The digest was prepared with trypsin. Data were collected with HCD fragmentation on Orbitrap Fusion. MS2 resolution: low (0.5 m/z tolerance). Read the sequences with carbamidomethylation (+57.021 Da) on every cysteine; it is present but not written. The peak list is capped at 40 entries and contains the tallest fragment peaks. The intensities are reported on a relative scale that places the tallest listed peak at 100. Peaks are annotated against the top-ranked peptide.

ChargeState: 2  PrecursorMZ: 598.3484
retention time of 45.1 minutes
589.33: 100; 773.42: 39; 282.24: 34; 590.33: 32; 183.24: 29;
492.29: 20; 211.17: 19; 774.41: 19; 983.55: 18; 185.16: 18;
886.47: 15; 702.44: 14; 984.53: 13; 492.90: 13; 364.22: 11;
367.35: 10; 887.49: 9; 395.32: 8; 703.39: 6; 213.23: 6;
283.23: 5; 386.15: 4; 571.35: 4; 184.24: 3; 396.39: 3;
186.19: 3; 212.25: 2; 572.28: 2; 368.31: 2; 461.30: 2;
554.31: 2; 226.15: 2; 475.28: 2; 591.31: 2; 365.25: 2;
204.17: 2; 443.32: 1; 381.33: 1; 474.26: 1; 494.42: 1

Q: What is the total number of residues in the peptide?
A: It has 11 residues.

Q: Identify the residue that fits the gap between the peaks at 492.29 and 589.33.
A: The observed gap, 97.04, agrees with the residue mass of proline (P), 97.05.

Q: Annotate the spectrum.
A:
y2 +GK	204.17
y3 +C	364.22
y4 +Q	492.29
y5 +P	589.33
y6 +I	702.44
y7 +A	773.42
y8 +L	886.47
y9 +P	983.55
b2 +VI	213.23
b5 +PLA	494.42
y4-H2O	474.26
y4-NH3	475.28
y5-H2O	571.35
a2	185.16
a3	282.24
a4	395.32
y3 13C	365.25
y5 13C	590.33
y6 13C	703.39
y7 13C	774.41
y8 13C	887.49
y9 13C	984.53

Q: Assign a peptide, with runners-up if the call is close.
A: VIPLAIPQCGK
Match probability: 99%
Close rivals: none in contention

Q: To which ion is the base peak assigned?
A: m/z 589.33 is due to y5, that is, the last 5 residues (PQCGK), charge 1+.

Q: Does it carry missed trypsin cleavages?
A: No, none.